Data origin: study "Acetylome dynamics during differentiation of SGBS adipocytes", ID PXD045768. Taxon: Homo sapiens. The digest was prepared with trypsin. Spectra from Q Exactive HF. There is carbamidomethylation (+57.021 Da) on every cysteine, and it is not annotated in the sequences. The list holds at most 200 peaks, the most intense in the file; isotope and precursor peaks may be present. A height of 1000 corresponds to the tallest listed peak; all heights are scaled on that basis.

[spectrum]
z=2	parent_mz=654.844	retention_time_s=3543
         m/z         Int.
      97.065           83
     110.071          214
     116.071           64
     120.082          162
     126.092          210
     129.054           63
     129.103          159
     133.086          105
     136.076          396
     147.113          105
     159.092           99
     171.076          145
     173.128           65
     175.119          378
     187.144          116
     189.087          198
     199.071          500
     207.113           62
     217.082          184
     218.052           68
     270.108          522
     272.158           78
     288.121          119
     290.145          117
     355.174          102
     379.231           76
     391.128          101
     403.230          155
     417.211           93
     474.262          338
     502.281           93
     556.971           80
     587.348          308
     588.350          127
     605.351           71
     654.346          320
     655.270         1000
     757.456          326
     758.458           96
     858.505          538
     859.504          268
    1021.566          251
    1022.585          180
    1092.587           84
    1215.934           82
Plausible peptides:
- DTAYTK(ac)LALDR (confidence 99%)
Modified residues: acetylation on K6
Elemental formula: C57H93N15O20
Share of listed intensity explained: 59%
Bond coverage: 9 of 10
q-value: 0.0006
Protein match: Trimethyllysine dioxygenase, mitochondrial (TMLHE, Q9NVH6)
Organism: Homo sapiens
Precursor neutral mass: 1307.673 Da
Stretches of unproven order: D1-T2
Peak annotations: 858.505 y7 | 270.108 b3-H2O | 199.071 b2-H2O | 136.076 imm(Y) | 175.119 y1 | 474.262 y4 | 757.456 y6 | 587.348 y5 | 859.504 y7 iso1 | 1021.566 y8 | 126.092 imm(K(ac)-NH3) | 189.087 a2 | 217.082 b2 | 403.230 y3 | 588.350 y5 iso1 | 288.121 b3 | 290.145 y2 | 758.458 y6 iso1 | 502.281 y8-H2O++ | 272.158 internal TK(ac) | 379.231 y6++